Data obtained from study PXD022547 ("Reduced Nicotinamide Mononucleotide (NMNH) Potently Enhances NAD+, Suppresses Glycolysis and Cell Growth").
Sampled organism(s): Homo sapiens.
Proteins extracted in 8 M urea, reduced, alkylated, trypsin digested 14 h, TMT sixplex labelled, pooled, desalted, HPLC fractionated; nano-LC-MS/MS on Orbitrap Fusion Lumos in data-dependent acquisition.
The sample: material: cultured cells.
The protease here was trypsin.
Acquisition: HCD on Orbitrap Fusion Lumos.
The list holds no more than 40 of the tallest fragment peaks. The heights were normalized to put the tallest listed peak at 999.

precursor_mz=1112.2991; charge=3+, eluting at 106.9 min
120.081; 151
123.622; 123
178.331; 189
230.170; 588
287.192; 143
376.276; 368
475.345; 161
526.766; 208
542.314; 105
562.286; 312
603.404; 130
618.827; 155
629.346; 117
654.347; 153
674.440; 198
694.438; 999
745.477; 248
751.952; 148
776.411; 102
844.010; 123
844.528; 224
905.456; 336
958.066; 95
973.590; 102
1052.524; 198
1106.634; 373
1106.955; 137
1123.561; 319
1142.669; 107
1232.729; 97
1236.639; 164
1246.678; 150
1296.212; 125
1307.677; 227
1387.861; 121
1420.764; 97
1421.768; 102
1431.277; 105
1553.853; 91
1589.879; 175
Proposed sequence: (tmt)-GPGTSFEFALAIVEALN(deam)GK(tmt)EVAAQVK(tmt) (prob. 99%)
Mods: a TMT 6/10/11-plex tag on the N-terminus, deamidation on N17, a TMT 6/10/11-plex tag on K19 and a TMT 6/10/11-plex tag on K26 | Molecular formula: C144[13C]12H251N32[15N]3O44 | Explained intensity: 71% | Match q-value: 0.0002 | From protein: Parkinson disease protein 7 (PARK7, Q99497) | Organism: Homo sapiens
Peak annotations:
mz,ion
376.28,y1
475.35,y2
603.40,y3
674.44,y4
745.48,y5
973.59,y7
1387.86,y9
694.44,y9(2+)
751.95,y10(2+)
844.01,y12(2+)
958.07,y14(2+)
287.19,b1
542.31,b4
629.35,b5
776.41,b6
905.46,b7
1052.52,b8
1123.56,b9
1236.64,b10
1307.68,b11
1420.76,b12
1421.77,b24-18(2+)
1106.63,parent-17(3+)
120.08,immonium F
230.17,whole tag